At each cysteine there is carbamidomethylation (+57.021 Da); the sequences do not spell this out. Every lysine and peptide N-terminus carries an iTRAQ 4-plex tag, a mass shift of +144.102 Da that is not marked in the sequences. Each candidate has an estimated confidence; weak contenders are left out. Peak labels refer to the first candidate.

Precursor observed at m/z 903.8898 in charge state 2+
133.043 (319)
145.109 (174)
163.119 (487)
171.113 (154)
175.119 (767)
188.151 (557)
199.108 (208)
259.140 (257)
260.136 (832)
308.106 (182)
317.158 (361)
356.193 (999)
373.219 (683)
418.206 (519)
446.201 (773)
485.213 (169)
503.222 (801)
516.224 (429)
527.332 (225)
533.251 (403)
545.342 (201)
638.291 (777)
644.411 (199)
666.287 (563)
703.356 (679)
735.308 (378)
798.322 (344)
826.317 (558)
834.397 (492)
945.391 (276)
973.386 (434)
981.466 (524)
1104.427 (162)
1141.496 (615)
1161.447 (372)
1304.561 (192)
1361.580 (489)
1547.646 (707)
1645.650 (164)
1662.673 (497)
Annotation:
133.04: imm. C(cam)
145.11: cleaved tag
171.11: GL internal
175.12: y1
199.11: PT internal
259.14: y2-NH3
260.14: b1
308.11: CF internal
317.16: b2
356.19: y3-NH3
373.22: y3
418.21: a3
446.20: b3
485.21: b4-H2O
503.22: b4
516.22: y4-NH3
533.25: y4
638.29: a5
666.29: b5
703.36: y6
798.32: a6
826.32: b6
834.40: y7
945.39: a7
973.39: b7
981.47: y8
1104.43: b8
1141.50: y9
1161.45: b9
1304.56: y10
1361.58: y11
1547.65: y13
Leading candidate: N(deam)GEGYCFMGLCPTR
ID confidence: confident
Also possible: none
Precursor mass error: -0.4 ppm
Intensity explained: 85%
Cleavages seen: 12 of 13
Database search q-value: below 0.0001
From protein: Disintegrin and metalloproteinase domain-containing protein 7 (Adam7, O35227)
Precursor neutral mass: 1805.765 Da

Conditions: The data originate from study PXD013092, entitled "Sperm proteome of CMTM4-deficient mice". Origin (species): Mus musculus. Experimental condition: material: sperm; itraq mix: Cmtm4 knockout and wild type. Digestion protease: trypsin. Data were collected on Q Exactive.